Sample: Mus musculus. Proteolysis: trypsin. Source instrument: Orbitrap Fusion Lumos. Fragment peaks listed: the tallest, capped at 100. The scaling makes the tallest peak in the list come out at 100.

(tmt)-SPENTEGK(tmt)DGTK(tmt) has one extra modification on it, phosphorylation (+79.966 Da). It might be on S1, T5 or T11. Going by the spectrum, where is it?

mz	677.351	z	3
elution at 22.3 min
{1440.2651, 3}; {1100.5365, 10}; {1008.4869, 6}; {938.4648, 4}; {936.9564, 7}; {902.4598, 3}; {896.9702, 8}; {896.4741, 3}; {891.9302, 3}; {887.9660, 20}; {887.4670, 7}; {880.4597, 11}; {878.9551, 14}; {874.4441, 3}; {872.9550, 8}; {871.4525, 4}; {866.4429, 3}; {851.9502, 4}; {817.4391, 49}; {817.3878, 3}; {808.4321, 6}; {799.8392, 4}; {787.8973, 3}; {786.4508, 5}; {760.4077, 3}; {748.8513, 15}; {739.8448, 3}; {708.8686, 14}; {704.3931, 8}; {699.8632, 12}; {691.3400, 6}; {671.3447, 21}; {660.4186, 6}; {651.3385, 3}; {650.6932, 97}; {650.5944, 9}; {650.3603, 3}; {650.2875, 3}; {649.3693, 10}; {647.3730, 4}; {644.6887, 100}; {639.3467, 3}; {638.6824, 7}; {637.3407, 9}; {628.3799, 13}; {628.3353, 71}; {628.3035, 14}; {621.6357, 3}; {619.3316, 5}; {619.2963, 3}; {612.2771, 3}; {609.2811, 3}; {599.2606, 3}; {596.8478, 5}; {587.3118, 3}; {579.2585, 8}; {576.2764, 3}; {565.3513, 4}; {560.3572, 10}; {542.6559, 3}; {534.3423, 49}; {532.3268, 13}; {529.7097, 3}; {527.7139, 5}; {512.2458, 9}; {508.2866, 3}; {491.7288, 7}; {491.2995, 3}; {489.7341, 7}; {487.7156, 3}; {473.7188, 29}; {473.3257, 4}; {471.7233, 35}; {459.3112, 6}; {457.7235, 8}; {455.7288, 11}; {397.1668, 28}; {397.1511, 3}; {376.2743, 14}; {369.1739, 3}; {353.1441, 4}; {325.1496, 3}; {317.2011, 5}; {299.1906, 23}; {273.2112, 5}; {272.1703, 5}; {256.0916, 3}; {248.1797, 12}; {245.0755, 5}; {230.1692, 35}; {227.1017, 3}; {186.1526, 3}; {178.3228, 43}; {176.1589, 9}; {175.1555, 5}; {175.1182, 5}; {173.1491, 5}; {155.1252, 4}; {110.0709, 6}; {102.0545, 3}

The answer is S1, corresponding to (tmt)-S(ph)PENTEGK(tmt)DGTK(tmt). When tested against b1 at 397.1668, y9++ at 704.3931 and y11++ at 817.4391, the placement at S1 holds and the placement at T5 does not. The ions b1 at 397.1668, y3 at 534.3423 and y11++ at 817.4391 fit S1 and not T11.

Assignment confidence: 99%
Fragment assignments: y1 at 376.2743 | y3 at 534.3423 | y4 at 649.3693 | y6++ at 532.3268 | y7++ at 596.8478 | y8++ at 647.3730 | y9++ at 704.3931 | y11++ at 817.4391 | b1 at 397.1668 | b8++ at 691.3400 | b9++ at 748.8513 | y2-H2O at 459.3112 | y10-NH3++ at 760.4077 | y11-H2O++ at 808.4321 | b9-H3PO4++ at 699.8632 | b9-H2O++ at 739.8448 | a1 at 369.1739 | p-H3PO4+++ at 644.6887 | p-H2O+++ at 671.3447 | imm. E at 102.0545 | cleaved tag at 230.1692